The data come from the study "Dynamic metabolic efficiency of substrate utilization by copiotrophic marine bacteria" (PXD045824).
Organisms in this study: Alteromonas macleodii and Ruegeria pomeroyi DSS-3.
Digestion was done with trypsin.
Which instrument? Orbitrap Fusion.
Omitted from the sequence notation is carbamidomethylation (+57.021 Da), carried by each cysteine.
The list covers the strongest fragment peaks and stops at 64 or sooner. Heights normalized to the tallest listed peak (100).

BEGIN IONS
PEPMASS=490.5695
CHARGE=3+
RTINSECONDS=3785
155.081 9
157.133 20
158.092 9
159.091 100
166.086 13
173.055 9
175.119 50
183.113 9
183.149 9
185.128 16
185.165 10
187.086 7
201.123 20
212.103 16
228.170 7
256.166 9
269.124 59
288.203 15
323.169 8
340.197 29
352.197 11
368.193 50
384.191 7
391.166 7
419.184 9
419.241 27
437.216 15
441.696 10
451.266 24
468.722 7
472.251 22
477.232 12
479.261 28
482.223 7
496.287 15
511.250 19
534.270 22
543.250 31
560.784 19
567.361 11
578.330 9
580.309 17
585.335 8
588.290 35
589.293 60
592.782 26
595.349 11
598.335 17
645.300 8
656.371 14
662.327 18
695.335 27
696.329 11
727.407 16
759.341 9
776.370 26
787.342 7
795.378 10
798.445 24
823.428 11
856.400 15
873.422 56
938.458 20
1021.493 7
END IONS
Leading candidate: GDIVM[Oxidation]DKDEYIR (0.99)
Modifications: oxidation on M5 | Molecular formula: C62H100N16O23S | Calculated monoisotopic mass: 1468.6868 Da | Matched intensity: 23% | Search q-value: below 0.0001 | Taxon: Ruegeria pomeroyi | Neutral mass: 1468.687 Da
Assigned peaks:
158.092	y1-NH3+
173.055	b2+
175.119	y1+
288.203	y2+
451.266	y3+
511.250	y8-CH4SO++
543.250	y8++
560.784	y9-CH4SO++
580.309	y4+
592.782	y9++
695.335	y5+
823.428	y6+
938.458	y7+
1021.493	y8-CH4SO+